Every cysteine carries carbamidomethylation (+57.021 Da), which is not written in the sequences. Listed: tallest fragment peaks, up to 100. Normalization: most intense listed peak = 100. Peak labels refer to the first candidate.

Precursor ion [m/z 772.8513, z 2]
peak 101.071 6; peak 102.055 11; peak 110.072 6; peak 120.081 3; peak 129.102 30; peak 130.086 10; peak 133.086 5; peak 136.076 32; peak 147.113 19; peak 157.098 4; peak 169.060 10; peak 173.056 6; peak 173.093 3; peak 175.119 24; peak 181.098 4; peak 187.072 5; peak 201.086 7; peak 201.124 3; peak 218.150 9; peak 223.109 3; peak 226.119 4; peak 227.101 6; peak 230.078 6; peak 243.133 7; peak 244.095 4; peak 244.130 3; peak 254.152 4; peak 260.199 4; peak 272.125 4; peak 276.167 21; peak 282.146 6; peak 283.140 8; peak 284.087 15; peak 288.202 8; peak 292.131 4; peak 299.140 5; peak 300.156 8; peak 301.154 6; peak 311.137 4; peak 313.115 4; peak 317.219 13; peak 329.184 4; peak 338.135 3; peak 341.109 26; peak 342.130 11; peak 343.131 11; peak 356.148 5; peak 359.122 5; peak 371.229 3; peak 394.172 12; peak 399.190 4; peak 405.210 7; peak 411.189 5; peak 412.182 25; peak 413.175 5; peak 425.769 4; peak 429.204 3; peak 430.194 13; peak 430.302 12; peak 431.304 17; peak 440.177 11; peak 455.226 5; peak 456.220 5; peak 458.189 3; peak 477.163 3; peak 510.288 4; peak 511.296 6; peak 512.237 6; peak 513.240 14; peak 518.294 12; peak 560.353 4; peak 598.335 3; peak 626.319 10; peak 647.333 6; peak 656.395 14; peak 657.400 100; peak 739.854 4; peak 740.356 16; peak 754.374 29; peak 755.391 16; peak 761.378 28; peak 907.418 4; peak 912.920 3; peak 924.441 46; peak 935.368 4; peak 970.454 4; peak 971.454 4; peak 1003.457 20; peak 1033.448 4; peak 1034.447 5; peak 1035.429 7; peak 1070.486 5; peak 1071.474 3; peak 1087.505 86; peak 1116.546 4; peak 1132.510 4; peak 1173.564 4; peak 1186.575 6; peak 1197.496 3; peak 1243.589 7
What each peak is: 175.119 = y1+ +R | 276.167 = y2+ +T | 405.210 = y3+ +E | 518.294 = y4+ +L | 647.333 = y5+ +E | 761.378 = y6+ +N | 924.441 = y7+ +Y | 1087.505 = y8+ +Y | 1186.575 = y9+ +V | 1243.589 = y10+ +G | 187.072 = b2+ +EG | 359.122 = b4+ +DG | 458.189 = b5+ +V | 907.418 = y7-NH3+ | 1070.486 = y8-NH3+ | 169.060 = b2-H2O+ | 284.087 = b3-H2O+ | 341.109 = b4-H2O+ | 440.177 = b5-H2O+ | 102.055 = a1+ | 430.194 = a5+ | 230.078 = GDG internal | 272.125 = DGV internal | 136.076 = immonium Y
Top candidate: EGDGVYYNELETR
Estimated confidence: very high
Modified residues: none | Molecular formula: C66H97N17O26 | Calculated mass: 1543.6791 Da | Mass error: +5.8 ppm | Cleavages seen: 11 of 12 | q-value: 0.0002 | Protein match: RNA polymerase II-associated factor 1 homolog (PAF1, Q8N7H5) | Location: 317-329 | Precursor neutral mass: 1543.688 Da | Order taken from the database: E1-G2

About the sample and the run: Sample organism: Homo sapiens. Sample details: strain: VCaP; material: prostate cancer cell line. The proteins were cleaved with trypsin. Instrument: Q Exactive Plus; fragmentation: HCD.